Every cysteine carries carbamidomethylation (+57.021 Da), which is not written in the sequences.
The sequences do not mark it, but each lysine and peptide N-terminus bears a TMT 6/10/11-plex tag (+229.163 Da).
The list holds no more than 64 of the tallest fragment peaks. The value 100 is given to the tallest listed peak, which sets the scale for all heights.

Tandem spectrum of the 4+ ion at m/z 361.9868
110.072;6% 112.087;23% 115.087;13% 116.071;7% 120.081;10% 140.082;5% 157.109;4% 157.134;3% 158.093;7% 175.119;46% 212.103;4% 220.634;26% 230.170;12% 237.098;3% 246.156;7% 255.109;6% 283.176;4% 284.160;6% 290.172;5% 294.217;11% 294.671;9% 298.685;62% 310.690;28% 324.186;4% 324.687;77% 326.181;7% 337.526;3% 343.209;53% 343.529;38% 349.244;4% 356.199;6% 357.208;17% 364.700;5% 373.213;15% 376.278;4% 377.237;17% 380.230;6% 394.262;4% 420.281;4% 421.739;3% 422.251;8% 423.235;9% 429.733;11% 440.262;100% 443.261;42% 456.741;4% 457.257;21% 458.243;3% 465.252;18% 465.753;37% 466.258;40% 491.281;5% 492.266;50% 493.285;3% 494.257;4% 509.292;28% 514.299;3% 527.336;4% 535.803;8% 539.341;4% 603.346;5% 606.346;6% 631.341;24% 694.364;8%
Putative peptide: KPPHGVVPR
Reliability: toss-up
Close rivals: none
Annotation: 175.119 -> y_1; 527.336 -> y_5; 294.217 -> b_1^2+; 157.109 -> y_1-H2O; 158.093 -> y_1-NH3; 324.186 -> y_6-NH3^2+; 110.072 -> immonium H; 112.087 -> immonium R-NH3; 230.170 -> cleaved tag

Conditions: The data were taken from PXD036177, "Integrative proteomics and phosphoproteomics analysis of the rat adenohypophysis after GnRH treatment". The biological source of the sample is Rattus norvegicus. Protease used: trypsin. Mass spectrometer: Q Exactive HF. Fragmentation method: HCD.